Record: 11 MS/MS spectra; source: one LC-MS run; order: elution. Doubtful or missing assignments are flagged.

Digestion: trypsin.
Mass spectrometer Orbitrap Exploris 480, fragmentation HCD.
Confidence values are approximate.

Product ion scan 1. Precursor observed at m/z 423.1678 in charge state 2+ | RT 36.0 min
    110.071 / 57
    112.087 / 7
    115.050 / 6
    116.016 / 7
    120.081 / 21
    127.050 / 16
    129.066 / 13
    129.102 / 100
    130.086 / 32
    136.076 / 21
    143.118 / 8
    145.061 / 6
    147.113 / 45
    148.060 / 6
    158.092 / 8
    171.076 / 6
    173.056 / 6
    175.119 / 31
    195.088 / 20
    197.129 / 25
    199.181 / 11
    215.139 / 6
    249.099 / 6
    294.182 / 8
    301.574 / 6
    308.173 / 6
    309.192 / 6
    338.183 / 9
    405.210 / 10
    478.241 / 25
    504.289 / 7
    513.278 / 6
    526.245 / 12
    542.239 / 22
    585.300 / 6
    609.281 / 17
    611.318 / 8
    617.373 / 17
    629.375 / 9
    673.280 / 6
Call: GDM(ox)GMYR
How sure: low, 55%
Alternative assignments: GDMGM(ox)YR - low, 45%
These differ only in where the modification sits.
Labelled peaks (top candidate): 112.087 is R-NH3 immonium, 136.076 is Y immonium, 145.061 is a2, 158.092 is y1-NH3, 173.056 is b2, 175.119 is y1, 338.183 is y2, 526.245 is y4, 609.281 is y5-CH4SO, 673.280 is y5

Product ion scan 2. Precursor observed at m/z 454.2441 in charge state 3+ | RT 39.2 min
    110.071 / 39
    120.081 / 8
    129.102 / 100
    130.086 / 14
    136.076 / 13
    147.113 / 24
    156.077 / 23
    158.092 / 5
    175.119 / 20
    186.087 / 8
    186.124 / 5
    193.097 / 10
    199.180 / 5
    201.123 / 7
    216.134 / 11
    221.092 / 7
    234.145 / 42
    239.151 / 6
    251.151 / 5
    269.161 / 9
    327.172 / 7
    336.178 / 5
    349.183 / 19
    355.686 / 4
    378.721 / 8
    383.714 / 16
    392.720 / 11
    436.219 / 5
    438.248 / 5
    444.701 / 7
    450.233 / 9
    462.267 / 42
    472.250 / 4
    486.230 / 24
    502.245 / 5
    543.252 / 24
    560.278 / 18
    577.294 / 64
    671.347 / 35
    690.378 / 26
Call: VRDDGKLDLSSR
How sure: high, 99%
Mods: none; Order not shown by the fragments: V1-D4
Labelled peaks: 120.081 is b2-NH3^2+, 158.092 is y1-NH3, 175.119 is y1, 186.124 is int GK, 201.123 is int LS, 239.151 is b2-NH3, 327.172 is b6-H2O^2+, 336.178 is b6^2+, 349.183 is y3, 383.714 is b7-H2O^2+, 392.720 is b7^2+, 438.248 is y8^2+, 450.233 is b8^2+, 462.267 is y4, 486.230 is b4, 543.252 is b5, 577.294 is y5, 671.347 is b6, 690.378 is y6

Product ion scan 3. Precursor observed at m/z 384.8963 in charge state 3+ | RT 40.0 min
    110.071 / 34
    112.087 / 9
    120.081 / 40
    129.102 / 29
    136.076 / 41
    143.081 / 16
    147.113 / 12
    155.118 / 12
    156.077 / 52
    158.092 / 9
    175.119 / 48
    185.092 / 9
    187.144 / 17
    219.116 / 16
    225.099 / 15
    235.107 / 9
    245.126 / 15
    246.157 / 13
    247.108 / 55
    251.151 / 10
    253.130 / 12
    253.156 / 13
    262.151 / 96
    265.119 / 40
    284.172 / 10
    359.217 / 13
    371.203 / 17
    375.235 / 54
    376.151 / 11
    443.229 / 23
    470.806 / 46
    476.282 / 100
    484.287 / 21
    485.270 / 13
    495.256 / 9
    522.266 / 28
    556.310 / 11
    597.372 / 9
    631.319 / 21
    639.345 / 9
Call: KINEALLSHK
How sure: fairly high, 90%
Mods: none; Order not shown by the fragments: K1-E4
Labelled peaks: 110.071 is H immonium, 129.102 is y1-H2O, 147.113 is y1, 284.172 is y2, 371.203 is y3, 484.287 is y4, 485.270 is b4, 556.310 is b5, 597.372 is y5

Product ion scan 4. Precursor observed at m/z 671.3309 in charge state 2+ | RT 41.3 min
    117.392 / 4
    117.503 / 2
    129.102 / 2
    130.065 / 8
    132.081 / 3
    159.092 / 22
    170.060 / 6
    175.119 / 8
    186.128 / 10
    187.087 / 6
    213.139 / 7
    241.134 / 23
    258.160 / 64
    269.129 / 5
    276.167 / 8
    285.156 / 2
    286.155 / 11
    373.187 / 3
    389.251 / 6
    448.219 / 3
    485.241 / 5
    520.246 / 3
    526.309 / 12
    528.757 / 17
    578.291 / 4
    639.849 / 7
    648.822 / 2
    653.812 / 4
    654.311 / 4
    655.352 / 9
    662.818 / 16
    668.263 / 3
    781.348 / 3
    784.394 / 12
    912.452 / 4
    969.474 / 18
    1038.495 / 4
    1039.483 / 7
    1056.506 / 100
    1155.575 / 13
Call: WVSGQEEHITR
How sure: high, 99%
Mods: none; Order not shown by the fragments: none
Labelled peaks: 159.092 is W immonium, 175.119 is y1, 258.160 is a2, 276.167 is y2, 286.155 is b2, 373.187 is b3, 389.251 is y3, 448.219 is y7-NH3^2+, 485.241 is y8^2+, 520.246 is y9-NH3^2+, 526.309 is y4, 528.757 is y9^2+, 578.291 is y10^2+, 655.352 is y5, 662.818 is parent-NH3^2+, 784.394 is y6, 912.452 is y7, 969.474 is y8, 1038.495 is y9-H2O, 1039.483 is y9-NH3, 1056.506 is y9, 1155.575 is y10

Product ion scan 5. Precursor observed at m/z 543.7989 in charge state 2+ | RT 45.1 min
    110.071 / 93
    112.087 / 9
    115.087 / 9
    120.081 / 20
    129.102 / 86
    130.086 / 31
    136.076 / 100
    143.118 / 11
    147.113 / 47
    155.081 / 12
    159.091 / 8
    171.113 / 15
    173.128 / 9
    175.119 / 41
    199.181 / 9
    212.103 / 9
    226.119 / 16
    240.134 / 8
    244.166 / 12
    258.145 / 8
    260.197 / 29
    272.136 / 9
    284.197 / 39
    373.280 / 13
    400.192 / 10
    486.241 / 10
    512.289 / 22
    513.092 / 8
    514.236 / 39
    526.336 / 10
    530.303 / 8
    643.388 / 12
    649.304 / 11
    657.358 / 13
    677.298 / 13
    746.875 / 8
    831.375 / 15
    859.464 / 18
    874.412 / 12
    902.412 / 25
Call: LNSNAEIAVR
How sure: low, 60%
Alternative assignments: none of these - low, 40%
Labelled peaks: 112.087 is R-NH3 immonium, 175.119 is y1, 859.464 is y8

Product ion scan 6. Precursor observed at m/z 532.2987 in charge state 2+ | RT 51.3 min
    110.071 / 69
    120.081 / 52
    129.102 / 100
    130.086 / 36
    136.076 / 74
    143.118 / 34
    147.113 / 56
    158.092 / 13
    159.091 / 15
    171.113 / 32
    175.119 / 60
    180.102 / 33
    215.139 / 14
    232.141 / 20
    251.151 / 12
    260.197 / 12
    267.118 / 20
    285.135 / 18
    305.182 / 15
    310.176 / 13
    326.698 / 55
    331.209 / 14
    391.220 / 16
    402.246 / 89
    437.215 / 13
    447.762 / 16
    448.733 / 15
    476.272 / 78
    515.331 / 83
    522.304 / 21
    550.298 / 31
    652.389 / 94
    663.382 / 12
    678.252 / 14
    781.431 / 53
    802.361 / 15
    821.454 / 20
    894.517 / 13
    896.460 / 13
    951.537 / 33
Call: ERYDLVLR
How sure: very low, 25%
Alternative assignments: ERYDLVIR - very low, 25%; KNEERFIK - very low, 15%; none of these - very low, 35%
Labelled peaks (top candidate): 136.076 is Y immonium, 158.092 is y1-NH3, 175.119 is y1

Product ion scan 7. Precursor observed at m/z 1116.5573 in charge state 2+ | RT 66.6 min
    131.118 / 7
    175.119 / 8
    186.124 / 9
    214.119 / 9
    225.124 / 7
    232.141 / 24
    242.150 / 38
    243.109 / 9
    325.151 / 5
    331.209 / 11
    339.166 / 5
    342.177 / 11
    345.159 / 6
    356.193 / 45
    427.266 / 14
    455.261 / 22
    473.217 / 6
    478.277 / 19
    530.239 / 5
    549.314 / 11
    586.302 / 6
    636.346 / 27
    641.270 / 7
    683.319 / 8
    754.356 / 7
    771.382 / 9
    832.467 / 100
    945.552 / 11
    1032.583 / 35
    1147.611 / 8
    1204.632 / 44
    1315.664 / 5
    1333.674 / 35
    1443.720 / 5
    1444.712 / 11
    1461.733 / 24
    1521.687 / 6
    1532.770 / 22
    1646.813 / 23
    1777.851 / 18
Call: IQNVMNAQEGDSLPVSAFVGR
How sure: high, 99%
Mods: none; Order not shown by the fragments: I1-Q2, P14-V15
Labelled peaks: 175.119 is y1, 186.124 is int NV-CO, 214.119 is int NV, 225.124 is b2-NH3, 232.141 is y2, 242.150 is b2, 243.109 is int QN, 331.209 is y3, 339.166 is b3-NH3, 342.177 is int QNV, 345.159 is int NVM, 356.193 is b3, 427.266 is a4, 455.261 is b4, 473.217 is int QNVM, 478.277 is y4, 549.314 is y5, 586.302 is b5, 636.346 is y6, 683.319 is b6-NH3, 754.356 is b7-NH3, 771.382 is b7, 832.467 is y8, 945.552 is y9, 1032.583 is y10, 1147.611 is y11, 1204.632 is y12, 1315.664 is y13-H2O, 1333.674 is y13, 1443.720 is y14-H2O, 1444.712 is y14-NH3, 1461.733 is y14, 1532.770 is y15, 1646.813 is y16, 1777.851 is y17

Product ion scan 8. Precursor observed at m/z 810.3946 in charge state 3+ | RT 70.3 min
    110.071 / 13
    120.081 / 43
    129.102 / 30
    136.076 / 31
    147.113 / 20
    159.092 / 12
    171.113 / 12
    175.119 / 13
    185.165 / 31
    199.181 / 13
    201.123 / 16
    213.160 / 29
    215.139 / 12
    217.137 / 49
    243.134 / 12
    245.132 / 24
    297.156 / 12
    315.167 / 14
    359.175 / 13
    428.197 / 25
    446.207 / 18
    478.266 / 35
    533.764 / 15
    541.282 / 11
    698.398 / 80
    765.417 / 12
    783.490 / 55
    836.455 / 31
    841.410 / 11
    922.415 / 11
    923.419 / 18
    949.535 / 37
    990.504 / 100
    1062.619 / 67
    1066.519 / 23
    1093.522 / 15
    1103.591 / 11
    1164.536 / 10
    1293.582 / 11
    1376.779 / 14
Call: IVGFQEGIVDM(ox)TGPGADFTPFSK
How sure: low, 60%
Alternative assignments: none of these - low, 40%
Labelled peaks: 120.081 is F immonium, 129.102 is y1-H2O, 147.113 is y1, 185.165 is a2, 213.160 is b2, 478.266 is y4, 533.764 is y10^2+, 841.410 is y7, 1066.519 is y10

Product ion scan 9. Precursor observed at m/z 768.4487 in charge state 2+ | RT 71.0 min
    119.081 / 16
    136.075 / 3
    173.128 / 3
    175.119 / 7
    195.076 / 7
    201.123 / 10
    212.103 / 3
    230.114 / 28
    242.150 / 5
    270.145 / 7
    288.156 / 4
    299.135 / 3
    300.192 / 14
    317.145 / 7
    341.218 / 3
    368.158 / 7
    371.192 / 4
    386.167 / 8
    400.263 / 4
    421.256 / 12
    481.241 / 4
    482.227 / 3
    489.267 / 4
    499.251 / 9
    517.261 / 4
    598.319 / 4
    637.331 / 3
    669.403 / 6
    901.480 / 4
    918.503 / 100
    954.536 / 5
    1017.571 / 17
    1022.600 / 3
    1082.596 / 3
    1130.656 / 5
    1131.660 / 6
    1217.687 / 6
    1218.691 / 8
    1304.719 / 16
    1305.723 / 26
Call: GLAVIQGLDPLGVGAR
How sure: fairly high, 90%
Mods: none; Order not shown by the fragments: G1-A3, G7-D9, P10-A15
Labelled peaks: 175.119 is y1, 242.150 is b3, 341.218 is b4, 669.403 is y7, 954.536 is y10, 1082.596 is y11

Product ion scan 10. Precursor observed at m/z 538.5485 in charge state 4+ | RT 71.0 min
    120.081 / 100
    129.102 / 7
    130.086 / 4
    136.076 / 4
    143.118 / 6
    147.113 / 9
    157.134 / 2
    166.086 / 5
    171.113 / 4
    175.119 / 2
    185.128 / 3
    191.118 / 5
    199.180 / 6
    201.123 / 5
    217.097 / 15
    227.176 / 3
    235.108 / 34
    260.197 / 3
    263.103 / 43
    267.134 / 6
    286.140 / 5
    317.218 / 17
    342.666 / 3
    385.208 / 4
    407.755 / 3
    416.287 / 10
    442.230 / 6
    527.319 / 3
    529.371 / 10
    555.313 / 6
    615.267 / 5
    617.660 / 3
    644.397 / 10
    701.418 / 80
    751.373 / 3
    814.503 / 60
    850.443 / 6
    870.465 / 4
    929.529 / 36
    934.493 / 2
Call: LGIQNLIVRYYKEWEAR
How sure: fairly high, 90%
Mods: none; Order not shown by the fragments: L1-G2, N5-A16
Labelled peaks: 136.076 is Y immonium, 143.118 is a2, 171.113 is b2, 175.119 is y1, 870.465 is y13^2+, 934.493 is y14^2+

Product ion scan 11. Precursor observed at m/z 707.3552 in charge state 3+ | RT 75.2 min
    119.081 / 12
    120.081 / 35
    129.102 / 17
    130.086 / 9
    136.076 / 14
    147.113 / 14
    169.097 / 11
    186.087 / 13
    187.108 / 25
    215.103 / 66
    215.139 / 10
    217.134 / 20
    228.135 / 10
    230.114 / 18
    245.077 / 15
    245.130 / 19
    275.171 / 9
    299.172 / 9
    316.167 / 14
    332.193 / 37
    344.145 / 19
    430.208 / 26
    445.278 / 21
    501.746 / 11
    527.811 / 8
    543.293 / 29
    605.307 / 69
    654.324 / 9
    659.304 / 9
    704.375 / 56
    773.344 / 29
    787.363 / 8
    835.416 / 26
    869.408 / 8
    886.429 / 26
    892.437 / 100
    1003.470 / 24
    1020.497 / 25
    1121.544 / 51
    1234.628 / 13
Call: VDEPFANLLTQGMVC(cam)LGGAK
How sure: high, 99%
Mods: carbamidomethylation on C15; Order not shown by the fragments: V1-D2, P4-A6, G18-A19
Labelled peaks: 120.081 is F immonium, 129.102 is y1-H2O, 130.086 is y1-NH3, 147.113 is y1, 186.087 is int AN, 187.108 is a2, 215.103 is b2, 215.139 is int LT, 217.134 is int PF-CO, 228.135 is int NL, 230.114 is int TQ, 245.077 is int DE, 245.130 is int PF, 275.171 is y3, 299.172 is int ANL, 316.167 is int PFA, 332.193 is y4, 344.145 is b3, 430.208 is int PFAN, 445.278 is y5, 543.293 is int PFANL, 605.307 is y6, 659.304 is b6, 704.375 is y7, 773.344 is b7, 835.416 is y8, 869.408 is b8-NH3, 886.429 is b8, 892.437 is y9, 1003.470 is y10-NH3, 1020.497 is y10, 1121.544 is y11, 1234.628 is y12